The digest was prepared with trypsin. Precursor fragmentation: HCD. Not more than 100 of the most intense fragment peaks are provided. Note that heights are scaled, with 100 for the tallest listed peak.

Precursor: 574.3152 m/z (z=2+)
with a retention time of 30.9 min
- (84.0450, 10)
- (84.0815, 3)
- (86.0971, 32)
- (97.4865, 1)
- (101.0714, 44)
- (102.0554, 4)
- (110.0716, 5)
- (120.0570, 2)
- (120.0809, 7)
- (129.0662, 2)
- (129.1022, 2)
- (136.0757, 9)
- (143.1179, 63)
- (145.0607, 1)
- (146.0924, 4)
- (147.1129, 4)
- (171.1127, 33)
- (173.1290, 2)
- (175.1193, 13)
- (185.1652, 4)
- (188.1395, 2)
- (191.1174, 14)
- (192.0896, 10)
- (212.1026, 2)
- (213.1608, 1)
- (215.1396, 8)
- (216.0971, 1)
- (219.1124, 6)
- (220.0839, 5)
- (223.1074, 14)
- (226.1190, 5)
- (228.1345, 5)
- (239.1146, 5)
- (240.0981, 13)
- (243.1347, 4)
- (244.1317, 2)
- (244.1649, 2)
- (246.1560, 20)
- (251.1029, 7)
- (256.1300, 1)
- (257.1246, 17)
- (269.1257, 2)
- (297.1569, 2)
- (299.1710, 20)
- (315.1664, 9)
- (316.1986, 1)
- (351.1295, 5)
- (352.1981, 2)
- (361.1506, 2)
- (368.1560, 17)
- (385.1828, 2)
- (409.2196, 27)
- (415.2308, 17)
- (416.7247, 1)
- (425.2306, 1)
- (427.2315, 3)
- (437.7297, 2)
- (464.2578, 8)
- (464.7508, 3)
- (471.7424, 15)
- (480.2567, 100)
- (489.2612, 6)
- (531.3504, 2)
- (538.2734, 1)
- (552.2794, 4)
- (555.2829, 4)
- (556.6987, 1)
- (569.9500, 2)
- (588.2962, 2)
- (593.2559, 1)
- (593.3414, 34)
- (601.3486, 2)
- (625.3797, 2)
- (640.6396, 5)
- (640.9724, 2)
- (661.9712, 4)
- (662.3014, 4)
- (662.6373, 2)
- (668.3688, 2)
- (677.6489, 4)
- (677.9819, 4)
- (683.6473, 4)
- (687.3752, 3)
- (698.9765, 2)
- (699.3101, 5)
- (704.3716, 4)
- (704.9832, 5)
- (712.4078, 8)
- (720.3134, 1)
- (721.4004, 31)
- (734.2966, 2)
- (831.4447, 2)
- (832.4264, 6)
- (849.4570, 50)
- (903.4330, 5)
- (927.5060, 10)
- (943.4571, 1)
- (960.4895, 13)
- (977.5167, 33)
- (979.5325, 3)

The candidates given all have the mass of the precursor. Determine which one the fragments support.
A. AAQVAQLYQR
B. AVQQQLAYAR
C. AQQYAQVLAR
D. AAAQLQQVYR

B fits best. A count of matched b and y ions gives 1 for A, 15 for B, 2 for C and 1 for D.

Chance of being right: 99%
Annotation:
84.0450 → Imm-Q-NH3
86.0971 → Imm-L/I
101.0714 → Imm-Q
136.0757 → Imm-Y
143.1179 → a2
171.1127 → b2
175.1193 → y1
228.1345 → internal-VQ
246.1560 → y2
257.1246 → internal-QQ
299.1710 → b3
385.1828 → internal-QQQ
409.2196 → y3
425.2306 → y7²⁺
427.2315 → b4
480.2567 → y4
489.2612 → y8²⁺
555.2829 → b5
593.3414 → y5
668.3688 → b6
704.3716 → y6-NH3
721.4004 → y6
832.4264 → y7-NH3
849.4570 → y7
960.4895 → y8-NH3
977.5167 → y8